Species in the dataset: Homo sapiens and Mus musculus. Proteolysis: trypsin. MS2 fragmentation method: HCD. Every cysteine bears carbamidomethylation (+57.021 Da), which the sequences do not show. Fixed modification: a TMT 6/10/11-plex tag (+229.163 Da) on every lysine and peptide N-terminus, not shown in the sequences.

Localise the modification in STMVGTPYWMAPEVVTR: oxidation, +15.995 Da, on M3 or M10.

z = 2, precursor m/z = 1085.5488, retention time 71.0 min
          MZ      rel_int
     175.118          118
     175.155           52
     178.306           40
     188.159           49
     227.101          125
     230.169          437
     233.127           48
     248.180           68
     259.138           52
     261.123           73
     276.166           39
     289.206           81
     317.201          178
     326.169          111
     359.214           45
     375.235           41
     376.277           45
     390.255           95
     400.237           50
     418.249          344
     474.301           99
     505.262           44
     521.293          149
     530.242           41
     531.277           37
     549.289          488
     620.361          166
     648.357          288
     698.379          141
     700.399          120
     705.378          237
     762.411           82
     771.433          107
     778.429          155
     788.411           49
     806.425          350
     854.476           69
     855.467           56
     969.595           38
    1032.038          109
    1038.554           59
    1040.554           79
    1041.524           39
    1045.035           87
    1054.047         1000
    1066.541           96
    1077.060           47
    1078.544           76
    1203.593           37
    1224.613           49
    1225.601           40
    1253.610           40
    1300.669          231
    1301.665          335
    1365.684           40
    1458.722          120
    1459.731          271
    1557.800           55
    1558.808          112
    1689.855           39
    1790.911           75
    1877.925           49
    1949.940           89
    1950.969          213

It sits on M10: STMVGTPYWM[+15.9949]APEVVTR. The signal assigned to b3 at 549.289, b4 at 648.357 and b6 at 806.425 is compatible with M10 and not with M3.

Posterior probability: 0.99
Annotated peaks: 175.118 y1; 230.169 intact tag; 259.138 y2-NH3; 276.166 y2; 289.206 a1; 317.201 b1; 326.169 internal PEV; 375.235 y3; 390.255 a2; 400.237 b2-H2O; 418.249 b2; 474.301 y4; 521.293 a3; 531.277 b3-H2O; 549.289 b3; 620.361 a4; 648.357 b4; 700.399 y6; 705.378 b5; 771.433 y7; 778.429 a6; 788.411 b6-H2O; 806.425 b6; 854.476 y8-CH4SO; 1040.554 y9-CH4SO; 1066.541 b8; 1300.669 y11-CH4SO; 1301.665 y11-CH4SO 13C; 1557.800 y14-CH4SO